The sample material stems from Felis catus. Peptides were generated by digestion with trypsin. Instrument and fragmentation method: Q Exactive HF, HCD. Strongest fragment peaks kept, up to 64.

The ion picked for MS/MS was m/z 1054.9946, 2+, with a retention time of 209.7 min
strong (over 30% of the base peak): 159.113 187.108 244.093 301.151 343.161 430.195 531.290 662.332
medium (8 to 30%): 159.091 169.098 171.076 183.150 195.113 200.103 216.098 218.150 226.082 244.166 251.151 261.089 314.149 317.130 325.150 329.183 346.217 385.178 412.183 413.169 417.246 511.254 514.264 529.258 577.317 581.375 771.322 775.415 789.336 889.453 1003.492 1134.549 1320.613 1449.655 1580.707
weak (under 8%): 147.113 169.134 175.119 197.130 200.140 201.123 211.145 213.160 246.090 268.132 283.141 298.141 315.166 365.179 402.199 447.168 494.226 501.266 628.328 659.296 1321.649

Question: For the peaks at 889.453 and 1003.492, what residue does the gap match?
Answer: The match is asparagine (N): gap 114.039, residue mass 114.043.

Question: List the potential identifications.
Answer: SVNEVMEWMNNLMNAQAK (confident, 99%)

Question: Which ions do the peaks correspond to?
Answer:
244.093	int. NE
343.161	int. VNE
430.195	b4+
531.290	y5+
301.151	b3+
662.332	y6+
159.113	a2+
187.108	b2+
1134.549	y10+
226.082	int. NE-H2O
325.150	int. VNE-H2O
417.246	y4+
1003.492	y9+
412.183	b4-H2O+
1320.613	y11+
216.098	int. NE-CO
218.150	y2+
775.415	y7+
169.098	b2-H2O+
789.336	b7+
1580.707	y13+
329.183	y3-NH3+
413.169	b4-NH3+
889.453	y8+
529.258	b5+
1449.655	y12+
159.091	immonium W
261.089	int. ME
314.149	int. NAQ
514.264	y5-NH3+
511.254	b5-H2O+
317.130	int. MNA
200.103	int. AQ
147.113	y1+
201.123	y2-NH3+
447.168	int. MEW
200.140	y2-H2O+
402.199	a4+
501.266	a5+
283.141	b3-H2O+
246.090	int. MN

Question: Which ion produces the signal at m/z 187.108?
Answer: The peak at m/z 187.108 comes from b2+, that is, the first 2 residues (SV), charge 1+.

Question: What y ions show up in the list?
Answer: y1, y2, y4, y5, y6, y7, y8, y9, y10, y11, y12 and y13.